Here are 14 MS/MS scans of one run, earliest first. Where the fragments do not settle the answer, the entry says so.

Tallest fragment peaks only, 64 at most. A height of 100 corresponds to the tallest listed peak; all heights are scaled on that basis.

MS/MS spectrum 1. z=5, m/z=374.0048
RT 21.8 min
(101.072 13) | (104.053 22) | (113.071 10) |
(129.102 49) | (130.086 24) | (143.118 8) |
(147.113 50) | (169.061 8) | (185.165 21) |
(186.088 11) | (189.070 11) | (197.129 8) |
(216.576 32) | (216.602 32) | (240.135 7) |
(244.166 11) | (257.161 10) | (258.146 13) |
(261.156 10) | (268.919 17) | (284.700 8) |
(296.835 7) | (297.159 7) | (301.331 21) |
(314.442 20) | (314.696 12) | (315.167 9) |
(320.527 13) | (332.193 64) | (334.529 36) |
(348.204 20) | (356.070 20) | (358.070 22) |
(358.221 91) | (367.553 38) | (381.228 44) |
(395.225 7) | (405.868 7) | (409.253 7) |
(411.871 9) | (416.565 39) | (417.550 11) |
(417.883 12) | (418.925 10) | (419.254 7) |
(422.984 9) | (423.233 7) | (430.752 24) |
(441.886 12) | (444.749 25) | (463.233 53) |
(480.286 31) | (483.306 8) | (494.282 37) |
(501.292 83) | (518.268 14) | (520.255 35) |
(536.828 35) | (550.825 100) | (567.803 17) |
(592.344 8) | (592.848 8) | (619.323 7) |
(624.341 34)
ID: IVGRPRHQGVM(ox)VGMGQK, probability 90%
Modified residues: oxidation on M11 | Termini: one end was not made by the enzyme
Annotated peaks: 101.072 immonium Q; 104.053 immonium M; 129.102 y(1)-H2O; 130.086 y(1)-NH3; 147.113 y(1); 185.165 a(2); 186.088 int QG; 189.070 int GM; 257.161 y(2)-H2O; 258.146 y(2)-NH3; 315.167 y(3)-NH3; 332.193 y(3); 334.529 b(9)+++; 367.553 b(10)+++; 409.253 b(4)-NH3; 416.565 b(11)+++; 463.233 y(4); 501.292 b(9)++; 520.255 y(5); 550.825 b(10)++; 619.323 y(6); 624.341 b(11)++

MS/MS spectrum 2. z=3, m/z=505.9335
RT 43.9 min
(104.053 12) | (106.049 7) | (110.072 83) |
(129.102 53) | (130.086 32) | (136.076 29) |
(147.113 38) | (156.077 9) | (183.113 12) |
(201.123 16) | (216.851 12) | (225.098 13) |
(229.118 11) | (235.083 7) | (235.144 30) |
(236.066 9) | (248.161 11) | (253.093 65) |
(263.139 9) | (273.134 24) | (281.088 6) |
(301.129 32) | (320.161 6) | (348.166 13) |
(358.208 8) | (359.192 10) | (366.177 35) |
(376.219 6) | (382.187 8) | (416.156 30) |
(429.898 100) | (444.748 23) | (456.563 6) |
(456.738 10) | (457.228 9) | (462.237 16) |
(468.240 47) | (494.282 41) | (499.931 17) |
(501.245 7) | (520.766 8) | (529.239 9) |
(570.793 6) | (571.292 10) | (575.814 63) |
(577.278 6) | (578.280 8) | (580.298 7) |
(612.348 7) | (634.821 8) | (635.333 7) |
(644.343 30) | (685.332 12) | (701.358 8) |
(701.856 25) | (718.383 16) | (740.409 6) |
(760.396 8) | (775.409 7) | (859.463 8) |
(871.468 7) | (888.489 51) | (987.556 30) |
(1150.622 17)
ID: IDHYVGIARDQTK, probability 99%
Modified residues: none | Protein: Reticulon-3 (Rtn3, Q9ES97) | Termini: one end was not made by the enzyme
Annotated peaks: 110.072 immonium H; 129.102 y(1)-H2O; 130.086 y(1)-NH3; 136.076 immonium Y; 147.113 y(1); 201.123 a(2); 225.098 int DH-CO; 229.118 b(2); 235.144 int YV-CO; 248.161 y(2); 253.093 int DH; 263.139 int YV; 273.134 int HY-CO; 301.129 int HY; 320.161 int YVG; 348.166 b(3)-H2O; 358.208 y(3)-H2O; 359.192 y(3)-NH3; 366.177 b(3); 376.219 y(3); 416.156 int DHY; 429.898 y(11)+++; 444.748 y(8)++; 468.240 y(12)+++; 494.282 y(9)++; 499.931 parent-H2O+++; 501.245 a(4); 529.239 b(4); 570.793 b(10)++; 575.814 y(10)++; 634.821 b(11)++; 635.333 y(11)-H2O++; 644.343 y(11)++; 685.332 b(6); 701.358 y(6)-NH3; 701.856 y(12)++; 718.383 y(6); 871.468 y(8)-NH3; 888.489 y(8); 987.556 y(9); 1150.622 y(10)

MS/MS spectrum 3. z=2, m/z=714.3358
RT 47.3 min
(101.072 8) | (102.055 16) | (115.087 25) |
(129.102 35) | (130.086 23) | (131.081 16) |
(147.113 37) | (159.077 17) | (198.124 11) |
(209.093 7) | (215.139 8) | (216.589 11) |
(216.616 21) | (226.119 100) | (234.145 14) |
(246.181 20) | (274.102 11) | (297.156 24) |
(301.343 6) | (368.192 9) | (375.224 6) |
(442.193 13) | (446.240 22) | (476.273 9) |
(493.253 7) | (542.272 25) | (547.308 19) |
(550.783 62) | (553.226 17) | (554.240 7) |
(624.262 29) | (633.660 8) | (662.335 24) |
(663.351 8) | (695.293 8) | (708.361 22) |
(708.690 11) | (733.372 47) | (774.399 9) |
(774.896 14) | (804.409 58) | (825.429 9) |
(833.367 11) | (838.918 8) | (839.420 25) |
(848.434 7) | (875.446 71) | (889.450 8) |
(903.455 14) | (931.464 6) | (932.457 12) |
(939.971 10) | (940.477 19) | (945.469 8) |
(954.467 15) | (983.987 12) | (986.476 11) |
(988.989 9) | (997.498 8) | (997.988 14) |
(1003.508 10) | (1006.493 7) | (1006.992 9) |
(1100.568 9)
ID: E(-h2o)SEPQAAADATEVK, probability 35%; ESE(-h2o)PQAAADATEVK, probability 30%; ES(-h2o)EPQAAADATEVK, probability 25%
The doubt is over which residue is modified.
Protein: Brain acid soluble protein 1 (Basp1, Q91XV3)
Annotated peaks, assuming the first: 101.072 immonium Q; 102.055 immonium E; 129.102 y(1)-H2O; 130.086 y(1)-NH3; 147.113 y(1); 198.124 int PQ-CO; 226.119 int PQ; 246.181 y(2); 297.156 int PQA; 368.192 int PQAA; 375.224 y(3); 442.193 int SEPQ; 476.273 y(4); 493.253 y(10)-H2O++; 542.272 y(11)-NH3++; 547.308 y(5); 550.783 y(11)++; 553.226 b(5); 624.262 b(6); 662.335 y(6); 695.293 b(7); 733.372 y(7); 804.409 y(8); 875.446 y(9); 986.476 y(10)-NH3; 1003.508 y(10); 1100.568 y(11)

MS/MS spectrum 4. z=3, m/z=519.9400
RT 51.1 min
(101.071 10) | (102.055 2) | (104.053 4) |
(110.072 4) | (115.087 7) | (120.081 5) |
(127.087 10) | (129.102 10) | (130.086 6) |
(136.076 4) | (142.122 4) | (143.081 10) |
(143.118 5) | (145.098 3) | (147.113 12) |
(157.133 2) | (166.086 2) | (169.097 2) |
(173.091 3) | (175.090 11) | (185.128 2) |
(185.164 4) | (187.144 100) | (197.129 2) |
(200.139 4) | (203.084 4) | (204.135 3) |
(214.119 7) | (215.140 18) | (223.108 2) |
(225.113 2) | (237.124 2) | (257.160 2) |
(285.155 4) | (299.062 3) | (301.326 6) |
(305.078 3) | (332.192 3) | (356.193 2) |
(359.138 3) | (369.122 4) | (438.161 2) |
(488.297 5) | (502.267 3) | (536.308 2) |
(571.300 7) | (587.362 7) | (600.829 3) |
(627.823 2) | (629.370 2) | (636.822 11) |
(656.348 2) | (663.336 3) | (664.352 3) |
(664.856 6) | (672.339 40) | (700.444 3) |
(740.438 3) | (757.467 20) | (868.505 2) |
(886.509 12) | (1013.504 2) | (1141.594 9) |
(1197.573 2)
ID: TIAMD(-h2o)GTEGLVRGQK, probability 60%; TIAMDGT(-h2o)EGLVRGQK, probability 30%
The doubt is over which residue is modified.
Protein: ATP synthase F(1) complex catalytic subunit beta, mitochondrial (Atp5f1b, P56480)
Annotated peaks, assuming the first: 101.071 immonium Q; 102.055 immonium E; 104.053 immonium M; 129.102 y(1)-H2O; 130.086 y(1)-NH3; 147.113 y(1); 157.133 int IA-CO; 175.090 int AM-CO; 185.128 int IA; 187.144 a(2); 197.129 b(2)-H2O; 203.084 int AM; 215.140 b(2); 257.160 y(2)-H2O; 332.192 y(3); 488.297 y(4); 571.300 y(11)++; 587.362 y(5); 636.822 y(12)++; 663.336 y(13)-H2O++; 672.339 y(13)++; 700.444 y(6); 740.438 y(7)-NH3; 757.467 y(7); 868.505 y(8)-H2O; 886.509 y(8); 1141.594 y(11)

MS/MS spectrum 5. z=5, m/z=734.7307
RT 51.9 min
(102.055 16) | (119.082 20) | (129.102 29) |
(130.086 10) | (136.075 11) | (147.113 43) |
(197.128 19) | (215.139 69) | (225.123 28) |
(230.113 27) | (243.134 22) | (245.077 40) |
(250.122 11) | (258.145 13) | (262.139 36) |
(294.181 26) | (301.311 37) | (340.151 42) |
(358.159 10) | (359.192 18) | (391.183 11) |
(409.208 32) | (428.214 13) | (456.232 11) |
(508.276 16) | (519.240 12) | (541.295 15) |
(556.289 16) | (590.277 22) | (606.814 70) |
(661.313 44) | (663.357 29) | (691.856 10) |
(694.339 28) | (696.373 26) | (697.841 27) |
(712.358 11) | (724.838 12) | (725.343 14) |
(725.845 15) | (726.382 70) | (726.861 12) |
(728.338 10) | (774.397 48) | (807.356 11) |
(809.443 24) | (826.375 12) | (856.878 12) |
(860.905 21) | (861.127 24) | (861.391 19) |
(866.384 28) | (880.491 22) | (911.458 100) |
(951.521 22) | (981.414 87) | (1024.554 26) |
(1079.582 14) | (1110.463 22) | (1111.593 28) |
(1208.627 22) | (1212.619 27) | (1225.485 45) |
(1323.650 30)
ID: TQSIYDDKNHRESNSNQCVYAAHN(deam)SVVIDECK isolated at M+1, probability 30%; TQSIYDDKNHRESNSN(deam)QCVYAAHNSVVIDECK isolated at M+1, probability 5%; TQSIYDDKNHRESN(deam)SNQCVYAAHNSVVIDECK isolated at M+1, probability 5%; TQSIYDDKN(deam)HRESNSNQCVYAAHNSVVIDECK isolated at M+1, probability 5%
Annotated peaks, assuming the first: 102.055 immonium E; 129.102 y(1)-H2O; 130.086 y(1)-NH3; 136.075 immonium Y; 147.113 y(1); 230.113 b(2); 250.122 y(2); 725.343 y(13)++; 725.845 y(13)++ isotope; 826.375 y(15)++

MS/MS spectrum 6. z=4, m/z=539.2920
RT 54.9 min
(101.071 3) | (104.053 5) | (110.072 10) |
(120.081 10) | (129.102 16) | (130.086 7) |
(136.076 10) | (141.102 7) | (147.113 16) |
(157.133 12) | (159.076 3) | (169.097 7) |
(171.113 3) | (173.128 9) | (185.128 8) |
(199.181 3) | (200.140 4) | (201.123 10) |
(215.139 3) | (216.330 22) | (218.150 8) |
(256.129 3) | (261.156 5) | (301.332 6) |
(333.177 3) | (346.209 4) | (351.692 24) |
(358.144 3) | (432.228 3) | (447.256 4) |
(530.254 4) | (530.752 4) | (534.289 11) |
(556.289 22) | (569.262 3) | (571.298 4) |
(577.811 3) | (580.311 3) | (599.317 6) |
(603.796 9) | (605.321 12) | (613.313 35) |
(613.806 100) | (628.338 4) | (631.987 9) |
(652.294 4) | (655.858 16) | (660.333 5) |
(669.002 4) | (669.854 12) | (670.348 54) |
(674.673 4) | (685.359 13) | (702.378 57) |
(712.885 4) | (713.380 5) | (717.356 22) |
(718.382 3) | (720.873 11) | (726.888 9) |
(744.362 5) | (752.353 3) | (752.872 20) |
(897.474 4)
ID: LWRDGRGAAQN(deam)IIPASTGAAK, probability 95%
Modified residues: deamidation on N11
Annotated peaks: 101.071 immonium Q; 129.102 y(1)-H2O; 130.086 y(1)-NH3; 141.102 int PA-CO; 147.113 y(1); 159.076 int AS; 169.097 int PA; 200.140 y(2)-H2O; 201.123 y(2)-NH3; 218.150 y(2); 256.129 int PAS; 346.209 y(4); 351.692 y(8)++; 447.256 y(5); 534.289 y(6); 556.289 b(10)++; 571.298 b(4); 577.811 y(12)-NH3++; 605.321 y(7); 613.806 b(11)++; 670.348 b(12)++; 702.378 y(8); 718.382 b(13)-NH3++; 726.888 b(13)++

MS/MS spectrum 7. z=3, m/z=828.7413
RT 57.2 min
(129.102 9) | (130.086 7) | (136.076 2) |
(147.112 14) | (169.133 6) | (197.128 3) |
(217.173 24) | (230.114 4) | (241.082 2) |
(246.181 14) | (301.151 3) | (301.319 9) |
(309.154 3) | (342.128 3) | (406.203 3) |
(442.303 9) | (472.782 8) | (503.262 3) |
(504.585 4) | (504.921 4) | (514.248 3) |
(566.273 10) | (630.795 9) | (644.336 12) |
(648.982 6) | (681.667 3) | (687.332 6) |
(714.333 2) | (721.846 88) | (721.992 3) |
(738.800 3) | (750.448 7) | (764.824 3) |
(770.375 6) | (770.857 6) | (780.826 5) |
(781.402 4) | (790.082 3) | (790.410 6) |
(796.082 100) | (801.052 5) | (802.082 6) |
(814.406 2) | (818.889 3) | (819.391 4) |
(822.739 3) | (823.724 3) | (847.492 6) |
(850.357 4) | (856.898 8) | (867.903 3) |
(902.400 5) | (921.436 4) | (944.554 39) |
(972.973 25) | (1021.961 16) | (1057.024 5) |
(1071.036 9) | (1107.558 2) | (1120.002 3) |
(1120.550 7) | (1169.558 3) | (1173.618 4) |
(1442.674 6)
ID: TGIRTDSREDEIS(ph)PPPPNPVVK, probability 90%
Modified residues: phosphorylation on S13 | Protein: cAMP-dependent protein kinase type I-alpha regulatory subunit (Prkar1a, Q9DBC7)
Annotated peaks: 129.102 y(1)-H2O; 130.086 y(1)-NH3; 147.112 y(1); 169.133 int PV-CO; 197.128 int PV; 246.181 y(2); 309.154 int PPN; 442.303 y(4); 472.782 y(9)++; 503.262 int PPPPN; 566.273 b(10)++; 630.795 b(11)++; 644.336 b(6); 687.332 b(12)++; 714.333 b(7)-NH3; 721.846 b(13)-H3PO4++; 750.448 y(7); 770.375 b(14)-H3PO4++; 796.082 parent-H3PO4+++; 822.739 parent-H2O+++; 944.554 y(9); 972.973 b(18)-H3PO4++; 1021.961 b(18)++; 1071.036 b(20)-H3PO4++; 1169.558 b(21)++; 1442.674 b(13)-H3PO4

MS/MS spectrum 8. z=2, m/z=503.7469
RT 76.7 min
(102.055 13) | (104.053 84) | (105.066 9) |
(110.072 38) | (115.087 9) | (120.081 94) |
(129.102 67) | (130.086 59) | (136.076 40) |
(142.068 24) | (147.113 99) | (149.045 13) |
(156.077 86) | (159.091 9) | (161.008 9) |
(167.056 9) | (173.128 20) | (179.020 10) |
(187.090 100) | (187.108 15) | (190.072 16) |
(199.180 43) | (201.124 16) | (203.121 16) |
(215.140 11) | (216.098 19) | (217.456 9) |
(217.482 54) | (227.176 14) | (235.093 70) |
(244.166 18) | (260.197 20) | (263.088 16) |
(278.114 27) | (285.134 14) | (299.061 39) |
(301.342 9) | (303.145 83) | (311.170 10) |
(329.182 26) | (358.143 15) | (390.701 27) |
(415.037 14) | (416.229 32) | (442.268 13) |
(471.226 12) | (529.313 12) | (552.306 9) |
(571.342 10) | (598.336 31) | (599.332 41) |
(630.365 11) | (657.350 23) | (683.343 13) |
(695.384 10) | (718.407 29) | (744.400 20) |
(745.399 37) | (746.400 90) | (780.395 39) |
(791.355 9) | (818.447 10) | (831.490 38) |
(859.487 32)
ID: MMNTIIFH, probability 99%
Modified residues: none | Protein: Nck-associated protein 1 (Nckap1, P28660) | Termini: one end was not made by the enzyme
Annotated peaks: 104.053 immonium M; 110.072 immonium H; 120.081 immonium F; 156.077 y(1); 235.093 a(2); 263.088 b(2); 285.134 y(2)-H2O; 303.145 y(2); 311.170 int NTI-H2O; 329.182 int NTI; 416.229 y(3); 442.268 int NTII; 529.313 y(4); 630.365 y(5); 744.400 y(6)

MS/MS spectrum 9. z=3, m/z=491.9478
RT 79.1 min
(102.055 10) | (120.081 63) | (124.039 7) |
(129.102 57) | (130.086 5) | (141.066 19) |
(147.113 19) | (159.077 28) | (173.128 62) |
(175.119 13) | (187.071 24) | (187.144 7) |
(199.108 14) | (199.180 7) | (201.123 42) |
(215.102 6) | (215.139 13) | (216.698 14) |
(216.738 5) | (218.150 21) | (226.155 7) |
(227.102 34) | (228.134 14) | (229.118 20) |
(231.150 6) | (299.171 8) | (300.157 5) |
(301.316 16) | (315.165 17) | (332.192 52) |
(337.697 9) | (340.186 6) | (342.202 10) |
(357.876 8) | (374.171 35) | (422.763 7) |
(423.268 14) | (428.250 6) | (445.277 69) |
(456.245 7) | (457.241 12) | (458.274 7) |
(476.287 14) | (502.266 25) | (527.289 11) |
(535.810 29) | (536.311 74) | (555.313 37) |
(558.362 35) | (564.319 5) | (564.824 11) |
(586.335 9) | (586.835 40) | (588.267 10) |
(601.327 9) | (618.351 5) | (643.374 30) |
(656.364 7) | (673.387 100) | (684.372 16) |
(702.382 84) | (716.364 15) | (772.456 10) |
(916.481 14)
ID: SLKPEFVDIINAK, probability 99%
Modified residues: none | Protein: Triosephosphate isomerase (Tpi1, P17751) | Termini: one end was not made by the enzyme
Annotated peaks: 102.055 immonium E; 120.081 immonium F; 129.102 y(1)-H2O; 130.086 y(1)-NH3; 147.113 y(1); 173.128 a(2); 199.108 int PE-CO; 201.123 b(2); 215.102 int VD; 218.150 y(2); 226.155 int KP; 227.102 int PE; 228.134 int IN; 229.118 int DI; 299.171 int INA; 315.165 y(3)-NH3; 332.192 y(3); 342.202 int DII; 374.171 int PEF; 428.250 y(4)-NH3; 445.277 y(4); 456.245 int DIIN; 502.266 int KPEF; 555.313 b(5); 558.362 y(5); 588.267 int PEFVD; 656.364 y(6)-NH3; 673.387 y(6); 684.372 b(6)-H2O; 702.382 b(6); 772.456 y(7); 916.481 b(8)

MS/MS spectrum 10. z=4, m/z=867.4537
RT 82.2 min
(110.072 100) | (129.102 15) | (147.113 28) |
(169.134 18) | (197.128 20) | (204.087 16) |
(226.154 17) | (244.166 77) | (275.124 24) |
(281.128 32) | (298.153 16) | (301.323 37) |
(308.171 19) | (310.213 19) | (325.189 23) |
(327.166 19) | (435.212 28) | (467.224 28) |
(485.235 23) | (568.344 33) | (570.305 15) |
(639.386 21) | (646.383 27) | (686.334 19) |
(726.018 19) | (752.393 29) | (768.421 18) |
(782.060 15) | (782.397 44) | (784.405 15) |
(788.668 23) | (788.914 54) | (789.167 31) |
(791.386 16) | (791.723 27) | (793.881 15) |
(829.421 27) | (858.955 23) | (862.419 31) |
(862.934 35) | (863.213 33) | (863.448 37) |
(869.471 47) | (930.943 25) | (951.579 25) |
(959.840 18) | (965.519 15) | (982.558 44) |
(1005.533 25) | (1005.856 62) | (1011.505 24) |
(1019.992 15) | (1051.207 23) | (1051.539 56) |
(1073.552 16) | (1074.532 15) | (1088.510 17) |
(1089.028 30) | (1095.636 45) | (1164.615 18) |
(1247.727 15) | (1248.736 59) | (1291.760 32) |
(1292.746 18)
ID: not identified

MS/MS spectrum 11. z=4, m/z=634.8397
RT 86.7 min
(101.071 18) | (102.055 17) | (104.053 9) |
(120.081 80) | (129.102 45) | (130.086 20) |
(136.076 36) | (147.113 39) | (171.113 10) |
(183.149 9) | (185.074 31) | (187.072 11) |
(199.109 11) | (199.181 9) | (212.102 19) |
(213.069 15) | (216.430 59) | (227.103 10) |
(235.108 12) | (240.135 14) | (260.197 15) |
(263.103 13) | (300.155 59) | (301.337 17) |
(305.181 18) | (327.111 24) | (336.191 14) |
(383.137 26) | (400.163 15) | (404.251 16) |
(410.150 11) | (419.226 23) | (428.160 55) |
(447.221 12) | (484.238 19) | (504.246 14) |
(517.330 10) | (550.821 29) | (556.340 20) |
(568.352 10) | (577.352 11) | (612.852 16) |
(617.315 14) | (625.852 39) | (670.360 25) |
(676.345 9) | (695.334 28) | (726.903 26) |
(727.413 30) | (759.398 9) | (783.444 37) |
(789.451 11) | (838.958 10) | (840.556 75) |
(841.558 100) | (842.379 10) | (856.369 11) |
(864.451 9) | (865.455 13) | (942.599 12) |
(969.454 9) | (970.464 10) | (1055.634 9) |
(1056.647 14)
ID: KEPEPNFQLLDNPARVMPAQLK isolated at M+1, probability 90%
Modified residues: none
Annotated peaks: 101.071 immonium Q; 102.055 immonium E; 104.053 immonium M; 120.081 immonium F; 129.102 y(1)-H2O; 130.086 y(1)-NH3; 147.113 y(1); 240.135 b(2)-H2O; 260.197 y(2); 484.238 b(4); 556.340 y(5); 612.852 y(11)++; 670.360 y(12)++; 695.334 b(6); 726.903 y(13)++; 783.444 y(14)++; 838.958 y(15)-NH3++; 970.464 b(8)

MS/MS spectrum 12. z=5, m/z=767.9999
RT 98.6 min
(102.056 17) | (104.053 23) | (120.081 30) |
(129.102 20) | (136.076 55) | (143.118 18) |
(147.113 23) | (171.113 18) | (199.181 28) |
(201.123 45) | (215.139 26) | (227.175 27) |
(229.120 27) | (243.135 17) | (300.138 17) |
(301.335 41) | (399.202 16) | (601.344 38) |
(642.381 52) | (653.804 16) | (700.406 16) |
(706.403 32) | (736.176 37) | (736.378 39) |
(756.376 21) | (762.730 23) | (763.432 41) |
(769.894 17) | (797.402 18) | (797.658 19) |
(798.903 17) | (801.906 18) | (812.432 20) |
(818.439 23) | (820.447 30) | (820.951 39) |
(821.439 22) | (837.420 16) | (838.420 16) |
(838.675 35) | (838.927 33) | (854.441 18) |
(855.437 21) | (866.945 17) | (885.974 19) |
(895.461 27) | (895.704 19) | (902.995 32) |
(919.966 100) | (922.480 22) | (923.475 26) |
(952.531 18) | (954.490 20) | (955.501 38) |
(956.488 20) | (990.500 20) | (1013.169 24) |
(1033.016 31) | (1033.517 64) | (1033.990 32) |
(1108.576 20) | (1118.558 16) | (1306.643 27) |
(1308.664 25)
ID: LEDLEVIQHRFESLEPEMNNQASRVAVVNQIAR isolated at M+1, probability 90%
Modified residues: none | Protein: Spectrin beta chain, non-erythrocytic 1 (Sptbn1, Q62261)
Annotated peaks: 102.056 immonium E; 104.053 immonium M; 120.081 immonium F; 215.139 a(2); 243.135 b(2); 601.344 y(5); 642.381 y(12)++; 700.406 y(6); 706.403 y(13)++; 763.432 y(14)++; 798.903 b(13)++; 812.432 b(7); 820.447 y(15)++; 820.951 y(15)++ isotope; 855.437 b(14)++; 885.974 y(16)++; 919.966 b(15)++; 922.480 b(8)-H2O; 923.475 b(8)-NH3; 990.500 y(18)-NH3++; 1033.016 b(17)++; 1033.517 b(17)++ isotope

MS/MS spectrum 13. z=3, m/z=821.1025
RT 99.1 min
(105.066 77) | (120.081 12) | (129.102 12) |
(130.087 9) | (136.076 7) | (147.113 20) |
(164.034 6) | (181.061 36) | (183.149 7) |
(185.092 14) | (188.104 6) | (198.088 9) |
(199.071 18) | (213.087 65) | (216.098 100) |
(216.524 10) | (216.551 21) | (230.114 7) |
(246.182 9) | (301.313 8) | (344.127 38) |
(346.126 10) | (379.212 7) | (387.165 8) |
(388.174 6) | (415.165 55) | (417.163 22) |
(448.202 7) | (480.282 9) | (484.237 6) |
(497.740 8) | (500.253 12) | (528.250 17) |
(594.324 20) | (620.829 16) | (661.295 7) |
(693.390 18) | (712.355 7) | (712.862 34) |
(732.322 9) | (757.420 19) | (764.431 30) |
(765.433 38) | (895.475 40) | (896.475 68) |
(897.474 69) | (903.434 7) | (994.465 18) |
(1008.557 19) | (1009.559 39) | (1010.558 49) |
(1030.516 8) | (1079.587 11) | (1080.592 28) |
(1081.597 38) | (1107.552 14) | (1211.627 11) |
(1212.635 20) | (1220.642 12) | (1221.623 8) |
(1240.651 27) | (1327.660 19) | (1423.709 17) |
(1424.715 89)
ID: MRDSYIEVLLPLGTDPELRDK isolated at M+1, probability 85%
Modified residues: none | Protein: Acyl-coenzyme A thioesterase 9, mitochondrial (Acot9, Q9R0X4)
Annotated peaks: 129.102 y(1)-H2O; 130.087 y(1)-NH3; 136.076 immonium Y; 147.113 y(1); 379.212 y(6)++; 448.202 b(7)++; 497.740 b(8)++; 620.829 y(11)++; 757.420 y(6); 994.465 b(8); 1030.516 y(9); 1107.552 b(9); 1220.642 b(10); 1240.651 y(11)

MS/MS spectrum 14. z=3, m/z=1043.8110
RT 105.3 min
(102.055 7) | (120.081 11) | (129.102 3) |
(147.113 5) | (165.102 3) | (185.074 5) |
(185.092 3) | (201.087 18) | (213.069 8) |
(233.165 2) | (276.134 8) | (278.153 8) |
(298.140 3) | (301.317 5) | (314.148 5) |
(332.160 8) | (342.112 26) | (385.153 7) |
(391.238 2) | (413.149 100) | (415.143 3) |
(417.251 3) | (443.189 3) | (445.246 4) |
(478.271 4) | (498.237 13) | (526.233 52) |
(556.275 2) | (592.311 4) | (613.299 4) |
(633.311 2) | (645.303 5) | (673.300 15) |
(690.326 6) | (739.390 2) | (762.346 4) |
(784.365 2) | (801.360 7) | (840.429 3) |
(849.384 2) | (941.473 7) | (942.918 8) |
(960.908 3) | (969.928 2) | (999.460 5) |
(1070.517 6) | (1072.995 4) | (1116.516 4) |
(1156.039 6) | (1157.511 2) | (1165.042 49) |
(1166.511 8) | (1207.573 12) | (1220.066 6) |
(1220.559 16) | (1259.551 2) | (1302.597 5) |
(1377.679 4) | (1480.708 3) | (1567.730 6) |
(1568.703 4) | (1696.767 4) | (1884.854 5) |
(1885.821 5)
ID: CPE(-h2o)TLFQPSFIGMESAGIH(ox)ETTYNSIMK, probability 40%
Annotated peaks: 102.055 immonium E; 120.081 immonium F; 129.102 y(1)-H2O; 147.113 y(1); 185.092 int PS; 276.134 int FQ; 278.153 y(2); 314.148 int PSF-H2O; 332.160 int PSF; 385.153 a(4); 391.238 y(3); 413.149 b(4); 445.246 int PSFI; 478.271 y(4); 498.237 a(5); 526.233 b(5); 592.311 y(5); 645.303 a(6); 673.300 b(6); 784.365 y(14)++; 801.360 b(7); 942.918 y(17)++; 999.460 y(18)++; 1072.995 y(19)++; 1116.516 y(20)++; 1156.039 y(21)-H2O++; 1165.042 y(21)++; 1220.066 y(22)-H2O++; 1220.559 y(22)-NH3++; 1302.597 b(12); 1480.708 y(13); 1567.730 y(14); 1696.767 y(15); 1884.854 y(17)

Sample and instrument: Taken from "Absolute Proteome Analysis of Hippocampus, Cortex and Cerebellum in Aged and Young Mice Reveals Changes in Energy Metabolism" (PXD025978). Source organism: Mus musculus. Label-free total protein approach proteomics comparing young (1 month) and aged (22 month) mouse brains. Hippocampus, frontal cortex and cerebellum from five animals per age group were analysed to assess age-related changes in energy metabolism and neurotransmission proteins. The sample: strain: C57BL/10J; extract: SDS lysate, MED FASP LysC and trypsin digest. Enzyme used for proteolysis: trypsin. Note that the data were acquired on Q Exactive HF with HCD fragmentation.